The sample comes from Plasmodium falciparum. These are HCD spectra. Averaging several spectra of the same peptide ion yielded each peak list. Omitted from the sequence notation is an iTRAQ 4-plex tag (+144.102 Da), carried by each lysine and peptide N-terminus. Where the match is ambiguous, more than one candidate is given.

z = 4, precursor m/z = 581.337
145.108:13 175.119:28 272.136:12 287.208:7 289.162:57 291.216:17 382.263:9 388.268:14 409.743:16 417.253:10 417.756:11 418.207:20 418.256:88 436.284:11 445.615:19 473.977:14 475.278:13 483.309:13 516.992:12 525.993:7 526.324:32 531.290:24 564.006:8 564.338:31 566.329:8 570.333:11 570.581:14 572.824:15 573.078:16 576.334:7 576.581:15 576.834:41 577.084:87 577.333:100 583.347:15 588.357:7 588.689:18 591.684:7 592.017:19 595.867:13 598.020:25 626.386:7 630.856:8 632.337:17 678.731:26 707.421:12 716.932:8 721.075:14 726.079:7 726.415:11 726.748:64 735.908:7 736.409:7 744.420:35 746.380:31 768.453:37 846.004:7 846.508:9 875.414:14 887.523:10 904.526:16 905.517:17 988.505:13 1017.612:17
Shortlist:
* KRFDNIKLENTIENR - 99%
Modifications: only the fixed ones
Molecular formula: C93[13C]9H172N29[15N]3O29
Theoretical neutral mass: 2321.3181 Da
Matched intensity: 61%
Cleavages seen: 12 of 14
Source protein: Fructose-bisphosphate aldolase (FBPA, Q7KQL9)
Species: Plasmodium falciparum
Annotated peaks: 145.108 whole tag, 175.119 y1, 272.136 y2-NH3, 287.208 b2++, 289.162 y2, 409.743 b4-NH3++, 418.207 y3, 418.256 b4++, 445.615 b7+++, 475.278 b5++, 483.309 b8+++, 526.324 b9+++, 531.290 y4, 564.338 b10+++, 576.834 p-H2O++++, 577.084 p-NH3++++, 577.333 p-NH3++++ iso1, 598.020 b11+++, 630.856 y9++, 632.337 y5, 678.731 b13+++, 735.908 y11-NH3++, 736.409 y11-NH3++ iso1, 744.420 y11++, 746.380 y6, 846.004 b10++, 846.508 b10++ iso1, 887.523 b11-H2O++, 988.505 y8